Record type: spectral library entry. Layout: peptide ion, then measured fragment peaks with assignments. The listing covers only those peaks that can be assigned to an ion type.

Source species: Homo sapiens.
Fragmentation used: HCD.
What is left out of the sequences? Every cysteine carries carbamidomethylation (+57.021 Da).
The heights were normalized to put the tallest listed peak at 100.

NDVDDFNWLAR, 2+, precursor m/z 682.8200
-----
120.081 | 8% (F immonium)
158.093 | 5% (y1-17)
159.092 | 5% (W immonium)
175.119 | 23% (y1)
187.108 | 12% (int(DV-28))
202.082 | 25% (a2)
212.066 | 5% (b2-18)
213.050 | 6% (b2-17)
215.102 | 7% (int(DV))
229.129 | 2% (y2-17)
230.077 | 69% (b2)
246.156 | 20% (y2)
262.119 | 3% (int(FN))
311.134 | 6% (b3-18)
312.119 | 10% (b3-17)
329.145 | 30% (b3)
359.240 | 17% (y3)
377.146 | 2% (int(DFN))
492.171 | 4% (int(DDFN))
545.320 | 14% (y4)
642.336 | 3% (y5-17)
659.363 | 19% (y5)
806.430 | 44% (y6)
921.458 | 38% (y7)
1018.471 | 5% (y8-18)
1019.470 | 6% (y8-18 isotope)
1036.484 | 100% (y8)
1135.554 | 35% (y9)
1250.578 | 3% (y10)
-----
Assignment confidence: good, 90%

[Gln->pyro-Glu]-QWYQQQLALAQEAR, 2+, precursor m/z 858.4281
-----
101.071 | 13% (Q immonium)
136.075 | 100% (Y immonium)
159.093 | 5% (W immonium)
175.119 | 16% (y1)
246.155 | 25% (y2)
257.123 | 23% (int(QQ))
292.129 | 39% (int(YQ))
298.118 | 7% (b2)
375.199 | 15% (y3)
385.179 | 6% (int(QQQ))
420.188 | 10% (int(YQQ))
433.186 | 8% (a3)
461.178 | 16% (b3)
478.207 | 9% (int(WYQ))
503.256 | 24% (y4)
555.306 | 3% (y10-18^2)
574.293 | 51% (y5)
589.238 | 10% (b4)
619.334 | 9% (y11-18^2)
687.378 | 44% (y6)
717.295 | 12% (b5)
758.414 | 61% (y7)
828.328 | 3% (b6-17)
845.359 | 14% (b6)
871.498 | 40% (y8)
958.437 | 15% (b7)
982.531 | 7% (y9-17)
999.558 | 28% (y9)
1238.636 | 4% (y11-17)
-----
Assignment confidence: firm, 99%

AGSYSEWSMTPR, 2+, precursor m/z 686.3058
-----
136.076 | 42% (Y immonium)
175.119 | 14% (y1)
198.088 | 9% (b3-18)
216.099 | 7% (b3)
272.172 | 34% (y2)
361.153 | 7% (b4-18)
373.222 | 8% (y3)
504.262 | 14% (y4)
591.297 | 55% (y5)
777.378 | 65% (y6)
906.420 | 35% (y7)
993.448 | 100% (y8)
-----
Assignment confidence: firm, 99%

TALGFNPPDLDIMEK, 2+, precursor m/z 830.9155
-----
120.080 | 22% (F immonium)
129.102 | 6% (y1-18)
145.097 | 22% (a2)
147.112 | 9% (y1)
171.112 | 5% (int(LG))
173.092 | 31% (b2)
177.102 | 5% (int(GF-28))
205.096 | 5% (int(GF))
212.102 | 6% (int(NP))
213.087 | 5% (int(PD))
242.149 | 5% (int(ALG))
258.144 | 4% (y2-18)
262.118 | 8% (int(FN))
268.164 | 6% (b3-18)
276.154 | 7% (y2)
286.175 | 8% (b3)
310.139 | 7% (int(PPD))
318.180 | 4% (int(LGF))
319.139 | 5% (int(GFN))
325.186 | 7% (b4-18)
326.170 | 4% (int(PDL))
343.196 | 11% (b4)
359.170 | 5% (int(FNP))
407.194 | 10% (y3)
423.222 | 6% (int(PPDL))
432.222 | 5% (int(LGFN))
441.196 | 12% (int(PDLD))
462.270 | 6% (a5)
472.252 | 4% (b5-18)
490.263 | 4% (b5)
520.277 | 11% (y4)
529.263 | 19% (y9^2)
538.249 | 35% (int(PPDLD))
554.278 | 5% (int(PDLDI))
635.304 | 7% (y5)
651.333 | 15% (int(PPDLDI))
748.393 | 10% (y6)
863.420 | 7% (y7)
960.468 | 20% (y8)
1039.511 | 7% (y9-18)
1057.520 | 100% (y9)
1171.563 | 13% (y10)
-----
Assignment confidence: firm, 99%

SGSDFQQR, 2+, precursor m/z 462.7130
-----
117.067 | 17% (a2)
120.081 | 22% (F immonium)
127.051 | 2% (b2-18)
145.061 | 33% (b2)
157.109 | 3% (y1-18)
158.093 | 6% (y1-17)
175.072 | 4% (int(SD-28))
175.120 | 31% (y1)
185.057 | 5% (int(SD-18))
203.067 | 8% (int(SD))
204.099 | 2% (a3)
214.083 | 9% (b3-18)
232.094 | 10% (b3)
276.136 | 4% (int(FQ))
281.144 | 2% (y4-17^2)
285.169 | 3% (y2-18)
286.152 | 14% (y2-17)
289.657 | 4% (y4^2)
303.179 | 36% (y2)
329.110 | 10% (b4-18)
347.122 | 4% (b4)
381.682 | 3% (y6-18^2)
410.192 | 6% (y7-18^2)
413.229 | 9% (y3-18)
414.210 | 14% (y3-17)
431.238 | 55% (y3)
476.180 | 3% (b5-18)
561.282 | 10% (y4-17)
578.307 | 100% (y4)
676.312 | 6% (y5-17)
693.335 | 39% (y5)
762.354 | 2% (y6-18)
780.366 | 29% (y6)
819.374 | 2% (y7-18)
837.389 | 8% (y7)
-----
Assignment confidence: firm, 99%